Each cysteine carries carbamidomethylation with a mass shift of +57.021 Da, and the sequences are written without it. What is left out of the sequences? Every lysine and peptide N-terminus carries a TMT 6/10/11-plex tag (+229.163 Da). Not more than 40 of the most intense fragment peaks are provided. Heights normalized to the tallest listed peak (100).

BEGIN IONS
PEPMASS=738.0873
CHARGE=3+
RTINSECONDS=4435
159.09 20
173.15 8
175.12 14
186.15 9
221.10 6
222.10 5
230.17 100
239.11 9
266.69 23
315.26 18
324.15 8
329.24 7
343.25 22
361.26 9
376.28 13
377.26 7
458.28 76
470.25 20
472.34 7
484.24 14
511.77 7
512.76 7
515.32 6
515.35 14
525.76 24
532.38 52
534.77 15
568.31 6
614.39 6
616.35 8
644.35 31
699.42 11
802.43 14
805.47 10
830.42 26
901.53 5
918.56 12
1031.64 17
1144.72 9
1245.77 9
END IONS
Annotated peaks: 175.12 y1 +R, 532.38 y2 +K, 266.69 y2^2+, 805.47 y5 +ASD, 918.56 y6 +L, 1031.64 y7 +I, 1144.72 y8 +I, 1245.77 y9 +T, 343.25 b1 +I, 458.28 b2 +N[+0.9840], 644.35 b4 +GE, 830.42 b5 +W, 484.24 b6^2+ +H, 534.77 b7^2+ +T, 515.35 y2-17, 901.53 y6-17, 614.39 y9-18^2+, 525.76 b7-18^2+, 315.26 a1, 616.35 a4, 802.43 a5, 221.10 internal-HT-18, 239.11 internal-HT, 324.15 internal-WH, 159.09 imm. W, 230.17 whole tag
Proposed peptides:
* IN[+0.9840]GEWHTIILASDKR - almost certain
Molecular formula: C94[13C]8H164N24[15N]2O28 | Theoretical neutral mass: 2211.2417 Da | Cleavages seen: 11 of 14 | Neutral mass: 2211.240 Da | Order not fixed by the main ion series: G3-E4, A11-D13

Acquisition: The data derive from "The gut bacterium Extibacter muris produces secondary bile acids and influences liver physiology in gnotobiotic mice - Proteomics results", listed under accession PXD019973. Species of origin: Mus musculus. Sample details: material: liver. The proteins had been digested by trypsin. The instrument in this experiment was Q Exactive HF.